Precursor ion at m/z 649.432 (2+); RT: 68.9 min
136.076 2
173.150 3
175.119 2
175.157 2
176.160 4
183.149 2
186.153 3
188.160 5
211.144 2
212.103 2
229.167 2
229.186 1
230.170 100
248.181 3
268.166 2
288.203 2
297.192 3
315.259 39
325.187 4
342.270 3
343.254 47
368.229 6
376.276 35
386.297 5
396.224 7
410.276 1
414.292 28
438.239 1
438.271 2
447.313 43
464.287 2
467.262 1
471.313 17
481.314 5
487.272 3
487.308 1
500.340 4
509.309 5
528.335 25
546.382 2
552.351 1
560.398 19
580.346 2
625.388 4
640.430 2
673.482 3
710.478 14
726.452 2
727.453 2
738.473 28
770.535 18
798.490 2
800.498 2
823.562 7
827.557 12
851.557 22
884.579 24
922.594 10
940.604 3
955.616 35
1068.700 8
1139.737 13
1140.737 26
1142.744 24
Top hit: [TMT6plex]-IAGGPLIAK[TMT6plex], very strong, 99%
Molecular formula: C55[13C]8H110N12[15N]2O14 | Calculated monoisotopic mass: 1296.8535 Da | Explained intensity: 78% | Bonds covered: 8 of 8 | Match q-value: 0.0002 | Observed mass: 1296.849 Da
Peak identities:
136.076 2 ?
173.150 3 ?
175.119 2 ?
175.157 2 ?
176.160 4 ?
183.149 2 PL-CO internal
186.153 3 ?
188.160 5 ?
211.144 2 PL internal
212.103 2 GGP internal
229.167 2 ?
229.186 1 ?
230.170 100 whole tag
248.181 3 ?
268.166 2 GPL internal
288.203 2 ?
297.192 3 ?
315.259 39 a1+
325.187 4 GGPL internal
342.270 3 ?
343.254 47 b1+
368.229 6 ?
376.276 35 y1+
386.297 5 a2+
396.224 7 ?
410.276 1 ?
414.292 28 b2+
438.239 1 ?
438.271 2 ?
447.313 43 y2+
464.287 2 ?
467.262 1 ?
471.313 17 b3+
481.314 5 ?
487.272 3 ?
487.308 1 ?
500.340 4 a4+
509.309 5 ?
528.335 25 b4+
546.382 2 ?
552.351 1 ?
560.398 19 y3+
580.346 2 ?
625.388 4 b5+
640.430 2 precursor-H2O++
673.482 3 y4+
710.478 14 a6+
726.452 2 ?
727.453 2 ?
738.473 28 b6+
770.535 18 y5+
798.490 2 ?
800.498 2 ?
823.562 7 a7+
827.557 12 y6+
851.557 22 b7+
884.579 24 y7+
922.594 10 b8+
940.604 3 ?
955.616 35 y8+
1068.700 8 ?
1139.737 13 ?
1140.737 26 ?
1142.744 24 ?

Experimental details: Sample organism: Drosophila melanogaster. The sample: run type: fraction series; strain: w1118; material: thorax (skeletal muscle), male; mixed conditions: age 1 week and 8 weeks; fraction: 11. The enzyme used for digestion was trypsin. How were the spectra acquired? On Orbitrap Fusion, using HCD.